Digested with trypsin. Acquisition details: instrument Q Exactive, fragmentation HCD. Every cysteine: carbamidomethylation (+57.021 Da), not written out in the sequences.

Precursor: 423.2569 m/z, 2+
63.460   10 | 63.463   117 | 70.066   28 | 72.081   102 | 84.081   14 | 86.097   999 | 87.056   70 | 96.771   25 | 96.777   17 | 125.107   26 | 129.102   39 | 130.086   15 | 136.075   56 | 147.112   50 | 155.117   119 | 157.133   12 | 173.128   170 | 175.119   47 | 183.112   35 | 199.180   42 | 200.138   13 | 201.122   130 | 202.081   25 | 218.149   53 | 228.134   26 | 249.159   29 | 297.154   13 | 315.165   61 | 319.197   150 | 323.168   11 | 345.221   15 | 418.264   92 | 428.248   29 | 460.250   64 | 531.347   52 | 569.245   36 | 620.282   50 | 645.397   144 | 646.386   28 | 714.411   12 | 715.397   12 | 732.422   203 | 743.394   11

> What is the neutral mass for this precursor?
844.499 Da, obtained as 2 × (m/z − 1.00728).

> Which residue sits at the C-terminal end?
That is lysine (K).

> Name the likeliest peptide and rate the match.
LSNLVTAK
Conf.: high, 99%

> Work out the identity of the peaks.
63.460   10 ? | 63.463   117 ? | 70.066   28 ? | 72.081   102 immonium V | 84.081   14 immonium K-NH3 | 86.097   999 immonium L/I | 87.056   70 immonium N | 96.771   25 ? | 96.777   17 ? | 125.107   26 ? | 129.102   39 y1-H2O+ | 130.086   15 y1-NH3+ | 136.075   56 ? | 147.112   50 y1+ | 155.117   119 ? | 157.133   12 ? | 173.128   170 a2+ | 175.119   47 ? | 183.112   35 b2-H2O+ | 199.180   42 ? | 200.138   13 y2-H2O+ | 201.122   130 b2+ | 202.081   25 internal SN | 218.149   53 y2+ | 228.134   26 internal NL | 249.159   29 ? | 297.154   13 b3-H2O+ | 315.165   61 b3+ | 319.197   150 y3+ | 323.168   11 ? | 345.221   15 ? | 418.264   92 y4+ | 428.248   29 b4+ | 460.250   64 ? | 531.347   52 y5+ | 569.245   36 ? | 620.282   50 ? | 645.397   144 y6+ | 646.386   28 ? | 714.411   12 y7-H2O+ | 715.397   12 y7-NH3+ | 732.422   203 y7+ | 743.394   11 ?